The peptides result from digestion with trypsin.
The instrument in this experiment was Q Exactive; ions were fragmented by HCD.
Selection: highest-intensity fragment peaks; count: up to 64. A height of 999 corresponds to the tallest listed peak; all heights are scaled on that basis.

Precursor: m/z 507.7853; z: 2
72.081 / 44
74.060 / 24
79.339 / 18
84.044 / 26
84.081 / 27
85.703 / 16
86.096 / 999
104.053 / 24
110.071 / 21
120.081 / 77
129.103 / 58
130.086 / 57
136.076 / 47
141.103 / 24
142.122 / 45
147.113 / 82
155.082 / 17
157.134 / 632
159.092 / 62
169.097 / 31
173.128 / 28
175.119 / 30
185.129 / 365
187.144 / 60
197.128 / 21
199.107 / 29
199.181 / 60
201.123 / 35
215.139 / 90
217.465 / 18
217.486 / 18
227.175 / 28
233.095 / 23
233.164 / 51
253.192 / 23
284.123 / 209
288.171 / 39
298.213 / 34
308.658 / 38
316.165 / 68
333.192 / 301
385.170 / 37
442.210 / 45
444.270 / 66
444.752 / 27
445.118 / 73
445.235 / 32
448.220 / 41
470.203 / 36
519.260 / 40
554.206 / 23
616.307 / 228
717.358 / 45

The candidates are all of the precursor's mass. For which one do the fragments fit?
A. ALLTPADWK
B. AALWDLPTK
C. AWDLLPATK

A

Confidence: near certain, 99%
Interpreted peaks: 74.06: Imm-T, 84.08: Imm-K-NH3, 86.10: Imm-L/I, 129.10: y1-H2O, 130.09: y1-NH3, 141.10: PA-CO internal, 147.11: y1, 157.13: a2, 159.09: Imm-W, 169.10: PA internal, 185.13: b2, 187.14: LT-CO internal, 197.13: LT-H2O internal, 199.11: TP internal, 199.18: LL-CO internal, 215.14: LT internal, 227.18: LL internal, 284.12: PAD internal, 298.21: b3, 308.66: y5^2, 316.17: y2-NH3, 333.19: y2, 385.17: TPAD internal, 448.22: y3, 470.20: PADW internal, 519.26: y4, 616.31: y5, 717.36: y6